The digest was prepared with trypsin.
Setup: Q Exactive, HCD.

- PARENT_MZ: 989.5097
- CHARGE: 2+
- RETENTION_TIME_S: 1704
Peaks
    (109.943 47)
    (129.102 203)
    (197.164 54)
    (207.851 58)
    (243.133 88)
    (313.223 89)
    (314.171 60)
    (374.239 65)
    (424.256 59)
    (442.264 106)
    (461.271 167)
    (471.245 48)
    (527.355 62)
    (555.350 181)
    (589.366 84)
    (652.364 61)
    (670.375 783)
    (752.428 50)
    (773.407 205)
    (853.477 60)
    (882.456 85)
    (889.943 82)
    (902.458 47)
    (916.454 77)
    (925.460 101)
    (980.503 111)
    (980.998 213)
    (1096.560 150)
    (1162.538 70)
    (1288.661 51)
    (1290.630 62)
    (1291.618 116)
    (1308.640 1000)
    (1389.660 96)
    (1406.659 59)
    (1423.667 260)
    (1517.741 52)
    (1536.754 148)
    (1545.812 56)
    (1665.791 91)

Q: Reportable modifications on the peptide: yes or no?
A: Negative.

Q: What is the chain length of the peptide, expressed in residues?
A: 17 residues long.

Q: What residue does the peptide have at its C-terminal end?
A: K, lysine.

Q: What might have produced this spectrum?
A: KALELDPDNETYKSNLK
Probability correct: 99%

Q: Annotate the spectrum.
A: 374.24: y3, 461.27: y4, 589.37: y5, 752.43: y6, 853.48: y7, 1096.56: y9, 1308.64: y11, 1423.67: y12, 1536.75: y13, 1665.79: y14, 889.94: y15^2, 925.46: y16^2, 313.22: b3, 442.26: b4, 555.35: b5, 670.38: b6, 882.46: b8, 1389.66: b12, 1517.74: b13, 916.45: b16^2, 129.10: y1-H2O, 1290.63: y11-H2O, 1291.62: y11-NH3, 424.26: b4-H2O, 652.36: b6-H2O, 527.36: a5, 980.50: prec-H2O^2, 981.00: prec-NH3^2, 243.13: internal LE, 314.17: internal ALE, 471.25: internal LELD

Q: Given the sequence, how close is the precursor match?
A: The deviation from the calculated m/z of 989.5100 is -0.3 ppm.